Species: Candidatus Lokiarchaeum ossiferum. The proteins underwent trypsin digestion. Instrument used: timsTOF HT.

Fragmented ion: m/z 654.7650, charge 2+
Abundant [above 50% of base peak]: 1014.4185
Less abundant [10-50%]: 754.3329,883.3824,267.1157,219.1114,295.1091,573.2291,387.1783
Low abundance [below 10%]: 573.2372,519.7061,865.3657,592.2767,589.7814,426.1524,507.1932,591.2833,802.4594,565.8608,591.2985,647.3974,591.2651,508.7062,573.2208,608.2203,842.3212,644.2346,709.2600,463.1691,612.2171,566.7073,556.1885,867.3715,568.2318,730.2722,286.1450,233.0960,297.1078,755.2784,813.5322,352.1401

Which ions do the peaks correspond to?
267.12,a2
295.11,b2
387.18,y3
426.15,b3
573.23,y9 2+
591.27,y5
754.33,y6
865.37,y7-H2O
883.38,y7
1014.42,y8

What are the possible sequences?
1) YMMEYGFCHK [0.99]

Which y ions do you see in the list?
y3, y5, y6, y7, y8 and y9.

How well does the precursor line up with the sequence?
Theoretical m/z = 654.7641, thus error = +1.3 ppm.